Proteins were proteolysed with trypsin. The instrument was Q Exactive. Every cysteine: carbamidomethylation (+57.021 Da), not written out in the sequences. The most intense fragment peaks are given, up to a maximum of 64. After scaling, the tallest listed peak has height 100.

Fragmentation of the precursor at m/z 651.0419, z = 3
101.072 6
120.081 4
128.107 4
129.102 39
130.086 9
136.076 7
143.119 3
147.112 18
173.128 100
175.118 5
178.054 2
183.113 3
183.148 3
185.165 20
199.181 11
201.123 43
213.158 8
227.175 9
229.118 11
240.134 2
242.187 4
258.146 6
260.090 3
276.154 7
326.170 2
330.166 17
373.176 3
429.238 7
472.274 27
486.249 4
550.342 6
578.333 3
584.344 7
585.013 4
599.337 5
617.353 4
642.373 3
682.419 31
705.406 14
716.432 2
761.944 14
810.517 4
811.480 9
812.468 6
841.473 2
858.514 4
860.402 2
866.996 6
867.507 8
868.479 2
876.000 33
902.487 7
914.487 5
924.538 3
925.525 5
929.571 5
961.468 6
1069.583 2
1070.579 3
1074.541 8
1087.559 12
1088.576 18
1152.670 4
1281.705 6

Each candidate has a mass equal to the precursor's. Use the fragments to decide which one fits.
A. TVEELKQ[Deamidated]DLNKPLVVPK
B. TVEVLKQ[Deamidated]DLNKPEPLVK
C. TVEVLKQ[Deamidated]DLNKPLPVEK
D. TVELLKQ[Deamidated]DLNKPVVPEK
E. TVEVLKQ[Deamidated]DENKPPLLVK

It's C: TVEVLKQ[Deamidated]DLNKPLPVEK.

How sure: 0.98
Peak identities:
m/z 147.112: y1
m/z 276.154: y2
m/z 472.274: y4
m/z 682.419: y6
m/z 810.517: y7
m/z 924.538: y8
m/z 1152.670: y10
m/z 1281.705: y11
m/z 705.406: y12^2
m/z 761.944: y13^2
m/z 811.480: y14^2
m/z 876.000: y15^2
m/z 925.525: y16^2
m/z 201.123: b2
m/z 330.166: b3
m/z 429.238: b4
m/z 914.487: b8
m/z 129.102: y1-18
m/z 130.086: y1-17
m/z 258.146: y2-18
m/z 866.996: y15-18^2
m/z 183.113: b2-18
m/z 173.128: a2
m/z 185.165: internal VL-28
m/z 213.158: internal VL
m/z 229.118: internal VE
m/z 242.187: internal LK
m/z 326.170: internal PVE